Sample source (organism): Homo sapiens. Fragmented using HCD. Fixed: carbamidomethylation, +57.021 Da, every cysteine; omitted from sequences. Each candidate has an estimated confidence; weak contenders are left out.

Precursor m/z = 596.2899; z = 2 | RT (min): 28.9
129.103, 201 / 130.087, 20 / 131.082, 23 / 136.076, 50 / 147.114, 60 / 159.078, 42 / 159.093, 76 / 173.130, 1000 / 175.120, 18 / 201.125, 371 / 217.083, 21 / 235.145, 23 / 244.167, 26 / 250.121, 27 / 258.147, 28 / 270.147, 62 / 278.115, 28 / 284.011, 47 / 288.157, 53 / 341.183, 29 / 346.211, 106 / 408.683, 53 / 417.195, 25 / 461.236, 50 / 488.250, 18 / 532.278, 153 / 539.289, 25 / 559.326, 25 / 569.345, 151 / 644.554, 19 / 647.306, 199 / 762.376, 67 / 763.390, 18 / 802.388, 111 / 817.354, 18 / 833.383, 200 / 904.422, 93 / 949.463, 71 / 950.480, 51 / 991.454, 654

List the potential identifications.
  TVSAWDADAQK [high, 99%]

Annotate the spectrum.
129.103: y(1)-H2O, 130.087: y(1)-NH3, 131.082: internal-SA-CO, 147.114: y(1), 159.078: internal-SA, 159.093: immonium W, 173.130: a(2), 201.125: b(2), 258.147: y(2)-NH3, 270.147: b(3)-H2O, 288.157: b(3), 341.183: b(4)-H2O, 346.211: y(3), 408.683: y(7)-NH3(2+), 417.195: y(7)(2+), 461.236: y(4), 532.278: y(5), 647.306: y(6), 833.383: y(7), 904.422: y(8), 991.454: y(9)

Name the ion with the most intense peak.
m/z: 173.130 | Ion: a(2) | Description: the first 2 residues (TV), charge 1+, minus CO

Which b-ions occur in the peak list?
b2 and b3.

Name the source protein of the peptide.
Protocadherin alpha-12 (PCDHA12, Q9UN75), residues 476 to 486.